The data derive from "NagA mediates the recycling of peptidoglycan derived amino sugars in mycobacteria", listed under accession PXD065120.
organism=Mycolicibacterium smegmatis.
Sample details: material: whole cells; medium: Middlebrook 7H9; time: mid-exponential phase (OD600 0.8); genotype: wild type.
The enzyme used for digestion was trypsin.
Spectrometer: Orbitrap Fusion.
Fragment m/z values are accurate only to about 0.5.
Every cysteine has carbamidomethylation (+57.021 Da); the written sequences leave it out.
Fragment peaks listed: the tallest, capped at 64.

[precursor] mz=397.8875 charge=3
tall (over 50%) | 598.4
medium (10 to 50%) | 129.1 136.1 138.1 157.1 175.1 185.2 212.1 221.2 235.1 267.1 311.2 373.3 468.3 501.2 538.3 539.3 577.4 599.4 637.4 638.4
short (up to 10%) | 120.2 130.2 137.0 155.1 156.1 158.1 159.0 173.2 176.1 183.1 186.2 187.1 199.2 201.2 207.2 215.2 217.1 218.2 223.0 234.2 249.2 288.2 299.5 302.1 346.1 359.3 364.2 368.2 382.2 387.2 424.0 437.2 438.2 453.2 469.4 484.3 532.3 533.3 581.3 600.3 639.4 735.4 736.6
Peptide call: LVDEHPNVLR
Certainty: 0.99
Lower-ranked matches: none close
Mods: none
Molecular formula: C52H86N16O16
Share of listed intensity explained: 32%
Bonds covered: 6 of 9
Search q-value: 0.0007
Species: Mycolicibacterium smegmatis
Observed mass: 1190.641 Da
Order not fixed by the main ion series: L1-E4
Peak annotations: 598.4 is y5 | 175.1 is y1 | 599.4 is y5 iso1 | 185.2 is a2 | 157.1 is y1-H2O | 501.2 is y4 | 368.2 is y6(2+) | 387.2 is y3 | 735.4 is y6 | 288.2 is y2